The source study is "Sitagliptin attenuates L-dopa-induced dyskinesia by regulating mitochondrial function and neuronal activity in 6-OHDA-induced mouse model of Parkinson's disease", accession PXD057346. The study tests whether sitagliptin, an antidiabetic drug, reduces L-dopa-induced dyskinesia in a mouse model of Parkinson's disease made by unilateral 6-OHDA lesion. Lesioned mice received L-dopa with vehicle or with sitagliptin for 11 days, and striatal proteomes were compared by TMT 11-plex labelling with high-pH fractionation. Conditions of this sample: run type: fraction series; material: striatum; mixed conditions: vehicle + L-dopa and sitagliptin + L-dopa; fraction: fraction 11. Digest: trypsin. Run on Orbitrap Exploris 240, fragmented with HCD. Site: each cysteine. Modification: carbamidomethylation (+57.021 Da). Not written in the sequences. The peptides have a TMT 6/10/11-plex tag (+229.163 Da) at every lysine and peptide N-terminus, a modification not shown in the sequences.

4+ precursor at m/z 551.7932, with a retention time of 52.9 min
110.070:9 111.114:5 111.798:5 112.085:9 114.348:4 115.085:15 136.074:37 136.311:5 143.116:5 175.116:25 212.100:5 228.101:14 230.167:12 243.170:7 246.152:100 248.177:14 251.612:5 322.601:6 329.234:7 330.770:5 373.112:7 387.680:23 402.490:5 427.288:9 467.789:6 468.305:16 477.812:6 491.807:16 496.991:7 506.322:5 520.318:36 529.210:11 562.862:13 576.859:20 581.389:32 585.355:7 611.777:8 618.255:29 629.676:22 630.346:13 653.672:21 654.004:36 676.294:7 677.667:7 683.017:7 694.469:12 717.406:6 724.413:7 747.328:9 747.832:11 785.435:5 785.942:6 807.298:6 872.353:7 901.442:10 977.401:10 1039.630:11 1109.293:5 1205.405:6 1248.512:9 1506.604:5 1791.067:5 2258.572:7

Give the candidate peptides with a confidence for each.
VRLLAAEGLYDRPCDAR (confidence 99%)

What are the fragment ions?
y2+ 246.152
imm(Y) 136.074
b15+++ 13C 654.004
b8++ 520.318
b3-NH3+ 581.389
y5+ 618.255
y1+ 175.116
y6++ 387.680
b15+++ 653.672
b9++ 576.859
b2-NH3+ 468.305
b7++ 491.807
b4-NH3+ 694.469
whole tag 230.167
b8+ 1039.630
int. DRPC 529.210
y13++ 13C 747.832
y13++ 747.328
imm(R-NH3) 112.085
b6++ 427.288
y10++ 611.777
y11++ 676.294
int. PCD 373.112
y7-NH3+ 872.353
b2++ 243.170
b1+ 329.234
b12-NH3++ 13C 785.942
b12-NH3++ 785.435

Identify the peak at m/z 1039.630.
It is b8+ at m/z 1039.630: the first 8 residues (VRLLAAEG), charge 1+.

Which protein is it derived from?
C2 calcium-dependent domain-containing protein 4C (C2cd4c, Q5HZI2), residues 322 to 338.

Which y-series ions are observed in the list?
y1, y2, y5, y6, y10, y11 and y13.